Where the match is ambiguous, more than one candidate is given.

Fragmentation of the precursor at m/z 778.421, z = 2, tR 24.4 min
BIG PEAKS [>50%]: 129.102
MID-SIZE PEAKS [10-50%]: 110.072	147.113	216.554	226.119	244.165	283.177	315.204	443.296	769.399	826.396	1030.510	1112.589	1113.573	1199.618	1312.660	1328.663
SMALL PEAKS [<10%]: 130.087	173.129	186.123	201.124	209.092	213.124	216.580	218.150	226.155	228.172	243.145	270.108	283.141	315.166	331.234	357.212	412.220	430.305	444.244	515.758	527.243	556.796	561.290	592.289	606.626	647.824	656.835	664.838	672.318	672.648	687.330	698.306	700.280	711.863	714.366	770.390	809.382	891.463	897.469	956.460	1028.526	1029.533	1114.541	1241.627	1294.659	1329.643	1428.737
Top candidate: KVESPETNIDKAPK
Estimated confidence: 0.99
Mods: none; Calculated mass: 1554.8253 Da; Source protein: Zinc finger CCCH domain-containing protein 11A (Zc3h11a, Q6NZF1); Protein's organism: Mus musculus; Precursor neutral mass: 1554.827 Da; Order not shown by the fragments: P5-D10
Matched peaks:
129.102	y(1)-H2O
244.165	y(2)
1112.589	y(10)
147.113	y(1)
1312.660	b(12)
443.296	y(4)
1199.618	y(11)
1328.663	y(12)
315.204	y(3)
714.366	y(13)²⁺
226.155	y(2)-H2O
130.087	y(1)-NH3
1294.659	b(12)-H2O
656.835	b(12)²⁺
357.212	b(3)
664.838	y(12)²⁺
444.244	b(4)
412.220	int. DKAP
556.796	y(10)²⁺
647.824	b(12)-H2O²⁺
228.172	b(2)
1241.627	b(11)
315.166	int. DKA

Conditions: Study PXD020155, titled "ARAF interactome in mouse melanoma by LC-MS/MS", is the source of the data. Organism: Mus musculus. The digest was prepared with trypsin. MS instrument: Q Exactive HF-X | fragmentation: HCD.